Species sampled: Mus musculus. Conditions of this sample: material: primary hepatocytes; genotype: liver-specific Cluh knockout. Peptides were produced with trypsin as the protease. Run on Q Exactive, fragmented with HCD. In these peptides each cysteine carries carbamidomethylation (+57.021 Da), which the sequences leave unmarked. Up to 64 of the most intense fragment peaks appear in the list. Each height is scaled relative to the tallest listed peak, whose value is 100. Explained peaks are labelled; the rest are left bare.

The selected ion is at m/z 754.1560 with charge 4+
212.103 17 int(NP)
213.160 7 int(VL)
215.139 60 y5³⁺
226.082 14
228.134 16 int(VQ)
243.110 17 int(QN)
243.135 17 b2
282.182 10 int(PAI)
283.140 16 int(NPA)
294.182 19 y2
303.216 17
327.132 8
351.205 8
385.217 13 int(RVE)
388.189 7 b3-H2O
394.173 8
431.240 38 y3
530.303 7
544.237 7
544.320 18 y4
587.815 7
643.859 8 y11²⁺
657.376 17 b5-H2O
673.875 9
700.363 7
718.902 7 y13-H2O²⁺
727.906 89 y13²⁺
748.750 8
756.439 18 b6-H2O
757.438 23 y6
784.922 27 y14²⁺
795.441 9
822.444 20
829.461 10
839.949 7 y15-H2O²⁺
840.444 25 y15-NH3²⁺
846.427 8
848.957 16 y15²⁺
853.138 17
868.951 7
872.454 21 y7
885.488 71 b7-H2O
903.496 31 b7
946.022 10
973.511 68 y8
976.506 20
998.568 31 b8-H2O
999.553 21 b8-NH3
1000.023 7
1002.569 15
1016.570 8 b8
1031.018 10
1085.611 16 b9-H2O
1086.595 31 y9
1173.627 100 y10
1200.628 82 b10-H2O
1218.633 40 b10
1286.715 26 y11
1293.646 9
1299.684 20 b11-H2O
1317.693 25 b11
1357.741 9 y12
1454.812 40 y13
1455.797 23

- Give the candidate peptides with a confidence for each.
  - ELYLRVELSDVQNPAISITDNVLHFK (confidence 99%)